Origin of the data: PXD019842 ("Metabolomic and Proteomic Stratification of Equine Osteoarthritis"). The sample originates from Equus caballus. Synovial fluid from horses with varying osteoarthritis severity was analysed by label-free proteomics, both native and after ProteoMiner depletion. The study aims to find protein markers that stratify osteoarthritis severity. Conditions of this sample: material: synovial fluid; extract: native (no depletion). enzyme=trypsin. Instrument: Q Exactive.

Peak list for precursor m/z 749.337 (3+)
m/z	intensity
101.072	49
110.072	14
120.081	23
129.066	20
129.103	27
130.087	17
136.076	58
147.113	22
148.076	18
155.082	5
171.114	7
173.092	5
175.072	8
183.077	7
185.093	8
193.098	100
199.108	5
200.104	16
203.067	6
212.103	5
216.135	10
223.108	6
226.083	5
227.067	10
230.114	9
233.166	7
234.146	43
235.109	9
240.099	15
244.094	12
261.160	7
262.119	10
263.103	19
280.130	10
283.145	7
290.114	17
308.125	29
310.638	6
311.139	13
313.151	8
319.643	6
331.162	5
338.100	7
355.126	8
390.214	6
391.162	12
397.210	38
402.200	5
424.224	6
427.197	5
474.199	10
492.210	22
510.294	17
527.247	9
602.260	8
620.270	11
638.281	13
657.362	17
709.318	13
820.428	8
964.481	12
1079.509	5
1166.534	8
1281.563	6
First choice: [+57.0215]-YSTTQAQQDSDGSYFLYSK
ID confidence: 0.70
Observed mass: 2244.989 Da
Peak identities:
147.11 y1
234.15 y2
397.21 y3
199.11 y3 2+
510.29 y4
657.36 y5
820.43 y6
964.48 y8
1079.51 y9
1166.53 y10
1281.56 y11
308.13 b2
638.28 b5
709.32 b6
129.10 y1-H2O
130.09 y1-NH3
216.14 y2-H2O
402.20 y6-NH3 2+
290.11 b2-H2O
391.16 b3-H2O
492.21 b4-H2O
620.27 b5-H2O
193.10 a1
280.13 a2
175.07 int. DS-CO
200.10 int. QA
203.07 int. DS
212.10 int. TQ-H2O
230.11 int. TQ
233.17 int. FL-CO
244.09 int. QD
261.16 int. FL
283.15 int. YF-CO
311.14 int. YF
313.15 int. TTQ-H2O
331.16 int. TTQ
424.22 int. YFL
101.07 immonium Q
120.08 immonium F
136.08 immonium Y